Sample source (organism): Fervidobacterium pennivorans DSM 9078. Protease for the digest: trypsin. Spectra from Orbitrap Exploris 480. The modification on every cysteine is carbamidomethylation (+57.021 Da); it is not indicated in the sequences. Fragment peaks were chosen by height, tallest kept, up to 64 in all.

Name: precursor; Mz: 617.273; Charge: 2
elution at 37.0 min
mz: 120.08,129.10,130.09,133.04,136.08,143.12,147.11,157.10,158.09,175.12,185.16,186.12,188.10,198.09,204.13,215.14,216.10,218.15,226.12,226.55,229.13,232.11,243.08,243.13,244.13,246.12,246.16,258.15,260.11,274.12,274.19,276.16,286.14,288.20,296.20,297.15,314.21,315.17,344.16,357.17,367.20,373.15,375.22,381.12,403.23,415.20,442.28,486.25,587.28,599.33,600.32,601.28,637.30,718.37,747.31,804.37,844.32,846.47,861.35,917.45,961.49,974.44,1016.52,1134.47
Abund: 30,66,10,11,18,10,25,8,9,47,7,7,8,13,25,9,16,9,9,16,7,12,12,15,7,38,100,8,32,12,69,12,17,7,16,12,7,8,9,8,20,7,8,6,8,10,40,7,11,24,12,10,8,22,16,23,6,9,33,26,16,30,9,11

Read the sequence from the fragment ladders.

Neutral precursor mass: 1232.531 Da, from m/z 617.273 at charge 2+.

y ladder, read from the C-terminal end, beginning with water plus a proton (19.018):
y1 147.11: +128.09 = K
y2 204.13: +57.02 = G
y3 367.20: +163.07 = Y
y5 587.28: +220.08 = tentatively G + Y, order unknown
y6 747.31: +160.03 = C(+57.02)
y7 861.35: +114.04 = N
y8 974.44: +113.09 = L/I
y9 1134.47: +160.03 = C(+57.02)
Step from the last y ion to MH+: 99.07 = V

Result: VCLNC[220.08 Da]YGK, incomplete where a mass is shown. Any L could be I.

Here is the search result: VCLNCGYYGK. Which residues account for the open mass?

Gap 220.08 -> GY (220.085)
Calculated mass 1232.532 Da; observed 1232.531 Da.

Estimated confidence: high
Peak labels:
y1-H2O	129.10
y7	861.35
b2	260.11
y8	974.44
y1	147.11
y2	204.13
y3	367.20
immonium Y	136.08
y6	747.31
a2	232.11
y5	587.28
immonium C(cam)	133.04
y9	1134.47
y1-NH3	130.09
y2-H2O	186.12
y7-NH3	844.32
int CGY	381.12